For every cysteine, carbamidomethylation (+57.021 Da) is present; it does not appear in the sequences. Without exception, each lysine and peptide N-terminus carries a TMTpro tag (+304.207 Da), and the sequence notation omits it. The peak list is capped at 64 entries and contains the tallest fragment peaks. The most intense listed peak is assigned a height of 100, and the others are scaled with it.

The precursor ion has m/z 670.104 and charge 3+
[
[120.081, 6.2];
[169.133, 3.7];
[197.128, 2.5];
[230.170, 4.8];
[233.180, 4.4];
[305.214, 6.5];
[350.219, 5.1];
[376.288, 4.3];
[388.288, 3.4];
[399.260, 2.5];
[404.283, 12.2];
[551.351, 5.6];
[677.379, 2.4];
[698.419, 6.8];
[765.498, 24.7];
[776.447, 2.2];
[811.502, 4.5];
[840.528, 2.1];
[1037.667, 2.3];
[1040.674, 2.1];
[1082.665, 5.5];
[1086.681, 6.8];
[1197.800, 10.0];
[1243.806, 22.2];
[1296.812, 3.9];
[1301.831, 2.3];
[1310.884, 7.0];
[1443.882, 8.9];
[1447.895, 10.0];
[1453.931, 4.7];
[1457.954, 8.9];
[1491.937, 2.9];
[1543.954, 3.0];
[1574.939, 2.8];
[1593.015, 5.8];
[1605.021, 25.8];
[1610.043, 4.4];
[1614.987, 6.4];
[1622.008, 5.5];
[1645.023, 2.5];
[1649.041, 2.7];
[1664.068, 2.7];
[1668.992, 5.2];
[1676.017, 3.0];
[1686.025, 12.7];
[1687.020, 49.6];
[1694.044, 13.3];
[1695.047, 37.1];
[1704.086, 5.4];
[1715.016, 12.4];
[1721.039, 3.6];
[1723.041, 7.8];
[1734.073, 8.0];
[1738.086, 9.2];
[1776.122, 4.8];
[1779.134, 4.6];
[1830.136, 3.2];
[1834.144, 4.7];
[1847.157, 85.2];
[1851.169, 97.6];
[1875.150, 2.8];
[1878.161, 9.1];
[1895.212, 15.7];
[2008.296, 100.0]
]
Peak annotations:
120.081 → immonium F
305.214 → whole tag
376.288 → a1
399.260 → y4
404.283 → b1
551.351 → b2
698.419 → b3
765.498 → y7
811.502 → b4
840.528 → internal-FFLK
1197.800 → y8
1243.806 → b5
1310.884 → y9
1453.931 → b7
1457.954 → y10
1593.015 → b8-NH3
1605.021 → y11
1610.043 → b8
2008.296 → p
Candidate: VFFLKPLRPVAL, near certain
PTMs: only the fixed ones | Share of listed intensity explained: 35% | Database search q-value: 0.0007 | Specificity: one end was not made by the enzyme | Order taken from the database: P6-L7, P9-L12

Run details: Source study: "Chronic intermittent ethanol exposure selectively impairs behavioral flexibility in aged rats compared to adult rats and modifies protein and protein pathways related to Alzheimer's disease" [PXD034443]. The sample derives from Rattus norvegicus. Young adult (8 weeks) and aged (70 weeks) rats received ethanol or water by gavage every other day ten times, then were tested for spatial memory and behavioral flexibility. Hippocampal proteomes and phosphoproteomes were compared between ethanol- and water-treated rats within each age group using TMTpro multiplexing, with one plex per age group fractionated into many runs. The proteins underwent trypsin digestion. Source instrument: Q Exactive HF.